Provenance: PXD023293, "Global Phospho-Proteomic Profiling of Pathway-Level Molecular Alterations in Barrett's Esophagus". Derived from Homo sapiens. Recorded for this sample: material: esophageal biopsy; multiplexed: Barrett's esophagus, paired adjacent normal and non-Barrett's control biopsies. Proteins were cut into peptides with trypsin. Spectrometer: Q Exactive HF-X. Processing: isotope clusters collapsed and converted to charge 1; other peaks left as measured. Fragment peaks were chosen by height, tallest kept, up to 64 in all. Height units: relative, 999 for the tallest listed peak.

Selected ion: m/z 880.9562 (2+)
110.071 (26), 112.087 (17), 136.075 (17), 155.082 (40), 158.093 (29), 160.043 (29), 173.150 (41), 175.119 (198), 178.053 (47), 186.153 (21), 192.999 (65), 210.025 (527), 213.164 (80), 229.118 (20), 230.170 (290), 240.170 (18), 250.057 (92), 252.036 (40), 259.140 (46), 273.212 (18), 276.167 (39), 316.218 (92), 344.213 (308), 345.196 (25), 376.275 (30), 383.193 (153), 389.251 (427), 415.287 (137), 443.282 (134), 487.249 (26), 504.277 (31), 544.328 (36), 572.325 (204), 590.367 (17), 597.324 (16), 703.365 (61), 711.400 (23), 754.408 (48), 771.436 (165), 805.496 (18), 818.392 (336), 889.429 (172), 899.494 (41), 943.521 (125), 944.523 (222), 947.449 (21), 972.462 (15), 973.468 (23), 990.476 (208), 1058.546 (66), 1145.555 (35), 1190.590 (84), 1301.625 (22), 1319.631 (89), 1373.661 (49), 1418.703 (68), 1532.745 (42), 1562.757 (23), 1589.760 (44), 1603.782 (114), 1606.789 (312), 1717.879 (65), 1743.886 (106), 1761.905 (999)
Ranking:
1. (+229.16)-NVEMDATPGIDLTR | high
Mods: a TMT 6/10/11-plex tag on the N-terminus
Formula: C71[13C]4H126N19[15N]O26S
Precursor mass error: +0.1 ppm
Matched intensity: 50%
Bonds covered: 11 of 13
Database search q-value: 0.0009
From protein: Keratin, type I cytoskeletal 13 (KRT13, P13646)
Residues: 259-272
Protein's organism: Homo sapiens
Stretches of unproven order: P8-I10
Marked peaks: 175.12 (y1), 276.17 (y2), 389.25 (y3), 504.28 (y4), 771.44 (y7), 943.52 (y9), 1058.55 (y10), 344.21 (b1), 443.28 (b2), 572.33 (b3), 703.37 (b4), 818.39 (b5), 889.43 (b6), 990.48 (b7), 158.09 (y1-NH3), 259.14 (y2-NH3), 487.25 (y4-NH3), 754.41 (y7-NH3), 972.46 (b7-H2O), 316.22 (a1), 415.29 (a2), 544.33 (a3), 155.08 (internal-PG), 229.12 (internal-VE), 383.19 (internal-PGID), 597.32 (internal-PGIDLT), 112.09 (imm R-NH3), 230.17 (tag ion)